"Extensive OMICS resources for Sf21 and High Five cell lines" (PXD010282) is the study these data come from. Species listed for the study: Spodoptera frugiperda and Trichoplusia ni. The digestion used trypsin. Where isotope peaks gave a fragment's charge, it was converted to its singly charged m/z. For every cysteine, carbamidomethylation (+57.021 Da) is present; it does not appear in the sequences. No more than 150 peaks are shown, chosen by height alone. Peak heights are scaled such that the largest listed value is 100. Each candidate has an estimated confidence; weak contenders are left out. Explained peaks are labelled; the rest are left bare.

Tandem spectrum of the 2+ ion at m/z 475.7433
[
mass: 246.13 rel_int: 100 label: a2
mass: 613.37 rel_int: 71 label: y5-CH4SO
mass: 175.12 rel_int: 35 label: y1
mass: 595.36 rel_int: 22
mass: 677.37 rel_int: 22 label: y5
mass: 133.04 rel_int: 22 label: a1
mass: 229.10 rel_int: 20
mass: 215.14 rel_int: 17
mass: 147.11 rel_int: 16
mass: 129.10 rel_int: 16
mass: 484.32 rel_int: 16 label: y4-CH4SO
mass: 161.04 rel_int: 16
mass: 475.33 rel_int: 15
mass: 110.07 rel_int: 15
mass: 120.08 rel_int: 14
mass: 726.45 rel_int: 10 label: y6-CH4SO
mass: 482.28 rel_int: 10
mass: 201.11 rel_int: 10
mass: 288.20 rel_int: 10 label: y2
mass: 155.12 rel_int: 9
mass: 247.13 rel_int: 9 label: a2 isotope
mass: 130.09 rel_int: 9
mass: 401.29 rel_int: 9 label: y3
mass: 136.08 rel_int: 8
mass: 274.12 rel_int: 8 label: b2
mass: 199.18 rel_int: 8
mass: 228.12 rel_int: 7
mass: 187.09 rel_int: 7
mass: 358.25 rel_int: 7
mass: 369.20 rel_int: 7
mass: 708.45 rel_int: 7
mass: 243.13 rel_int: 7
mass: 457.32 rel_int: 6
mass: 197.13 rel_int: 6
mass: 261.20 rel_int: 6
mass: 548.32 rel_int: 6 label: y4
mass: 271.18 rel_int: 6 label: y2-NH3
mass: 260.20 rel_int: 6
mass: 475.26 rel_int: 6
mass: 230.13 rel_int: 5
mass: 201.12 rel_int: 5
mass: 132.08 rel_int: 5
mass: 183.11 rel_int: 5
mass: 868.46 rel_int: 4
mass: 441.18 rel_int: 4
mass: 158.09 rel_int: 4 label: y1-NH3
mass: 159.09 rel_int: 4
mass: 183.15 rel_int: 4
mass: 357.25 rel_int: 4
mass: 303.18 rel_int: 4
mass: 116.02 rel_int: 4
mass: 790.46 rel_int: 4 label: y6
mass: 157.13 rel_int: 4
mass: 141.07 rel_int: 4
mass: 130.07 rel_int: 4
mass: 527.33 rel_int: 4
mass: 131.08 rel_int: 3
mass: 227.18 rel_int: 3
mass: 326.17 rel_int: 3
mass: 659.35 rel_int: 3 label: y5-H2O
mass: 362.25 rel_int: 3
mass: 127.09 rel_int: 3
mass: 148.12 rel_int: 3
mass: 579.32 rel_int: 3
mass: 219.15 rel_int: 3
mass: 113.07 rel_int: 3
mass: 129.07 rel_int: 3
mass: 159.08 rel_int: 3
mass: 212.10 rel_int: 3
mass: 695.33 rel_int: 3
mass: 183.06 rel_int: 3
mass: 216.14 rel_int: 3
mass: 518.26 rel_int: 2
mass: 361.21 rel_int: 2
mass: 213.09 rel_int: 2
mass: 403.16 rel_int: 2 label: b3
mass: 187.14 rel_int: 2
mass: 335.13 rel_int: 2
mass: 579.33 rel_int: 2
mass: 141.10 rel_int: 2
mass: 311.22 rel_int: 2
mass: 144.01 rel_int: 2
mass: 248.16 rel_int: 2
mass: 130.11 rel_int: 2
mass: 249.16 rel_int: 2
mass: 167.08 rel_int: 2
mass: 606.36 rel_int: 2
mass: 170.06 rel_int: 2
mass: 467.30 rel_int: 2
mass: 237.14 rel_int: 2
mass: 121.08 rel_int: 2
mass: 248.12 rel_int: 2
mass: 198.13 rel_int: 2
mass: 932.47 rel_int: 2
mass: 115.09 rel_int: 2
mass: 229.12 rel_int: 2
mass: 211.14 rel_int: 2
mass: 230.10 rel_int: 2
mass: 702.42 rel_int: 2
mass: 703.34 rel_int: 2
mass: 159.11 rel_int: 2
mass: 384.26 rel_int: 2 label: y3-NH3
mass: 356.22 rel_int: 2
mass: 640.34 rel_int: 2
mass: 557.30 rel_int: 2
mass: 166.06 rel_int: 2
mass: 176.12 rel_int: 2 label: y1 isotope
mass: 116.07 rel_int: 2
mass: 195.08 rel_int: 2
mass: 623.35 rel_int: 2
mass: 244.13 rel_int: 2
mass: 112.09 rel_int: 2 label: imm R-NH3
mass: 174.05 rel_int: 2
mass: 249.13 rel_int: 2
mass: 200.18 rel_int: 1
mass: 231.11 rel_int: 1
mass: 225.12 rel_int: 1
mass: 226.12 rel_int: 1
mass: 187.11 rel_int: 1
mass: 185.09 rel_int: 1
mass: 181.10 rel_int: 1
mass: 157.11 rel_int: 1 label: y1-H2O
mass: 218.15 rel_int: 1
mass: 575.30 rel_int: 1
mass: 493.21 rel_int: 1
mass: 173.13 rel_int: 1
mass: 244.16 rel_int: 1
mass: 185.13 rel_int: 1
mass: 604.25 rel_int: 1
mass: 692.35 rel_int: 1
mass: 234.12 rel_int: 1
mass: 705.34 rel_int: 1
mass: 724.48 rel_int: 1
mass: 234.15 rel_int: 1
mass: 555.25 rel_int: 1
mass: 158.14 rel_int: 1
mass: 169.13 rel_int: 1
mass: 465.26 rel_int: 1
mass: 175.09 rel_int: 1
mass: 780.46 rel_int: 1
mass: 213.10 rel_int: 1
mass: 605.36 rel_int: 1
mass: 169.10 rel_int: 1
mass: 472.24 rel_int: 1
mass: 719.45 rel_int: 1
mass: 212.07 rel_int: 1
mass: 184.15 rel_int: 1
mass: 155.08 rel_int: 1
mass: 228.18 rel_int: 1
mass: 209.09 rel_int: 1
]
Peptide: CIEM(+15.99)ILR
Conf.: almost certain, 99%
Molecular formula: C39H71N11O12S2 | Explained intensity: 41% | Protein: SFRICE_021755 (LOC118269919, A0A2H1WE07) | Protein's organism: Spodoptera frugiperda | Order taken from the database: none